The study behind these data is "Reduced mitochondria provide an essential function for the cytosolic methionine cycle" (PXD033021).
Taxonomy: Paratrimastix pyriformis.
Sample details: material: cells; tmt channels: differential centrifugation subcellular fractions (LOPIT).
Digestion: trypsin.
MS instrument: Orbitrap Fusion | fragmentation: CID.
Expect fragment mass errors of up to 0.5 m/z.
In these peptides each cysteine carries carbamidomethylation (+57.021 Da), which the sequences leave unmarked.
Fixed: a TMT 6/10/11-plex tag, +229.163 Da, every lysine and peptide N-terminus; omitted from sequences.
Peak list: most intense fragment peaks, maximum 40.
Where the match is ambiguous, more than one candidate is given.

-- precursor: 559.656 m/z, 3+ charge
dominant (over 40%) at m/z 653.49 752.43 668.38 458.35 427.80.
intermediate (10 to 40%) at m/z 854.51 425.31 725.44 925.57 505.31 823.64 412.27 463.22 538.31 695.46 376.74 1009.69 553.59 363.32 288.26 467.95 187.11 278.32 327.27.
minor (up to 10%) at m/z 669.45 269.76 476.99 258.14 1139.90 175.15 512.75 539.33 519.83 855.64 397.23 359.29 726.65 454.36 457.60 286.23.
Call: EVPIGEAVDLHLR
Match confidence: almost certain
PTMs: only the fixed ones; Elemental formula: C72[13C]4H126N19[15N]O22; Calculated monoisotopic mass: 1675.9460 Da; Backbone bonds with an ion: 12 of 12; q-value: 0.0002; Protein: NAD(+) synthase (glutamine-hydrolyzing) (PAPYR_5940, A0ABQ8UGK2); Organism: Paratrimastix pyriformis; Observed mass: 1675.946 Da; Order taken from the database: none
Fragment annotation:
  175.15 y1
  269.76 y4++
  278.32 b3++
  288.26 y2
  327.27 y5++
  359.29 b1
  363.32 b5++
  376.74 y6++
  412.27 y7++
  425.31 y3
  427.80 b6++
  454.36 b7-H2O++
  458.35 b2
  463.22 b7++
  467.95 y8-H2O++
  476.99 y8++
  505.31 y9++
  512.75 b8++
  538.31 y4
  539.33 y4 13C
  653.49 y5
  668.38 b4
  669.45 b4 13C
  695.46 b11++
  725.44 b5
  823.64 y7
  854.51 b6
  855.64 b6 13C
  925.57 b7
  1009.69 y9